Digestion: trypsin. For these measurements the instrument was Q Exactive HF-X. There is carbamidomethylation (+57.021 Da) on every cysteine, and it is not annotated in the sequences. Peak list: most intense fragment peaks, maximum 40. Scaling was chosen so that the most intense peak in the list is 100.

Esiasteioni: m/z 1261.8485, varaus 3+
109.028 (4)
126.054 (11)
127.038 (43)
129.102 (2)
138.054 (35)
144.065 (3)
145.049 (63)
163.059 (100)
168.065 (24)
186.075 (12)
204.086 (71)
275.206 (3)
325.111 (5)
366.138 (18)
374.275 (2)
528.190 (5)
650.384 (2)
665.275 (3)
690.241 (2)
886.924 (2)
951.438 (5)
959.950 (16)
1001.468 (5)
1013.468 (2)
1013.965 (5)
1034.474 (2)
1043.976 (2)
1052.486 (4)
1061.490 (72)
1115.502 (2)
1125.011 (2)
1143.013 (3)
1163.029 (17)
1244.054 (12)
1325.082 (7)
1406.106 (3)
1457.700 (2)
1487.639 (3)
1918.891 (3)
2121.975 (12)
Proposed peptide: FSDSLDSN(HexNAc2Hex9)SSTQFEVKK, probability 90%
Chemical formula: C152H243N23O87 | Monoisotopic mass: 3782.5298 Da | Error: -1.6 ppm | Intensity explained: 55% | Cleavages seen: 4 of 16 | Order not fixed by the main ion series: F1-D6, S7-Q12, F13-E14
Ions assigned: [(1061.490, "Y1(2+)"), (204.086, "oxonium HexNAc"), (138.054, "oxonium HexNAc fragment"), (168.065, "oxonium HexNAc-2H2O"), (366.138, "oxonium HexHexNAc"), (1163.029, "Y2(2+)"), (959.950, "Y0(2+)"), (186.075, "oxonium HexNAc-H2O"), (1244.054, "Y3(2+)"), (2121.975, "Y1"), (1325.082, "Y4(2+)"), (528.190, "oxonium Hex2HexNAc"), (1918.891, "Y0"), (665.275, "b(6)"), (1406.106, "Y5(2+)"), (275.206, "y(2)"), (144.065, "oxonium HexNAc fragment"), (374.275, "y(3)"), (129.102, "y(1)-18"), (650.384, "y(5)")]